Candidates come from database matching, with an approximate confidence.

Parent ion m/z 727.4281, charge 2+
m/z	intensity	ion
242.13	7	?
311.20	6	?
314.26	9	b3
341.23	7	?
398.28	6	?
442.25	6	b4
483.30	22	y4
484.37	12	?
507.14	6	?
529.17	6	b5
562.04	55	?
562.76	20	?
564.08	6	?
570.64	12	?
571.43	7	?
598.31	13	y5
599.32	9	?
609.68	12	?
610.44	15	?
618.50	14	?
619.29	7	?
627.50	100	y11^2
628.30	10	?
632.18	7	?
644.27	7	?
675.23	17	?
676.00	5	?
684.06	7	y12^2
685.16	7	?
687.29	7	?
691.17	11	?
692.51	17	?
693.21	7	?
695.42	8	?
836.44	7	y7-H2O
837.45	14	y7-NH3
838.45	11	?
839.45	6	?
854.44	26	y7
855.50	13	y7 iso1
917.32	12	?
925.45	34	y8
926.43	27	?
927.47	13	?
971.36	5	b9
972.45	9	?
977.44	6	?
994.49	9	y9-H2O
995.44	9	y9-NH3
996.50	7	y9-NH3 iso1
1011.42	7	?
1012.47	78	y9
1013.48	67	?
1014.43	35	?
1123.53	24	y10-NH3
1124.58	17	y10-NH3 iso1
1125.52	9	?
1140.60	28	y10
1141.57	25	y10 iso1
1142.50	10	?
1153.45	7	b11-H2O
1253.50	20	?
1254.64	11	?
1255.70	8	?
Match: SIIQSAQQDSIK[Label:2H(4)]K[Label:2H(4)]
Confidence: very strong
Close rivals: nothing close
Modifications: a SILAC label on K12 and a SILAC label on K13; Elemental formula: C61H100[2H]8N18O22; Monoisotopic mass: 1452.8388 Da; Precursor error: +2.0 ppm; Matched intensity: 46%; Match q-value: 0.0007; From protein: Stalled ribosome sensor GCN1 (GCN1, Q92616); Order not fixed by the main ion series: S10-K13

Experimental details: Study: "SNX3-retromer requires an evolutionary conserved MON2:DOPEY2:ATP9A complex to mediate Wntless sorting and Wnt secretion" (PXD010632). Sample origin: Homo sapiens. The sample: strain: RPE-1; material: cell lysate; extract: GFP nanotrap immunoprecipitation; silac channels: GFP (light), GFP-SNX3 (medium), GFP-SNX12 (heavy). The peptides result from digestion with trypsin. Recorded with CID fragmentation (instrument: LTQ Orbitrap Velos). Expect fragment mass errors of up to 0.5 m/z.